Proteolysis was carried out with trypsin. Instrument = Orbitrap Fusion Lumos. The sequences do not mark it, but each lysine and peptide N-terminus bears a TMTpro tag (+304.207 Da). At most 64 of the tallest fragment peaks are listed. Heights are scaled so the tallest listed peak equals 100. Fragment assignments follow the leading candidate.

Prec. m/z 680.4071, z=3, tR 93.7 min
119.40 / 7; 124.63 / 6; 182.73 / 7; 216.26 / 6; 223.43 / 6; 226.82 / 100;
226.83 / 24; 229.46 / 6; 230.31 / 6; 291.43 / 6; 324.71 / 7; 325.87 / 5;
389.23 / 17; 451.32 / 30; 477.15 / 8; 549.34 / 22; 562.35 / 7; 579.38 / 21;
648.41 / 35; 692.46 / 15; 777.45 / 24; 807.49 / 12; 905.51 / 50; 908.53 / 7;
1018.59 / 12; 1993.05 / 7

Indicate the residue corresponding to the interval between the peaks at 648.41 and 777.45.
The spacing of 129.04 matches glutamate (E), whose residue mass is 129.04.

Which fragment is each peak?
y1 (451.32), y2 (579.38), y3 (692.46), y4 (807.49), y5 (908.53), b2 (549.34), b3 (648.41), b4 (777.45), b5 (905.51), b6 (1018.59), y2-17 (562.35)

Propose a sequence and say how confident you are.
LMVEQILTDLQK [99%]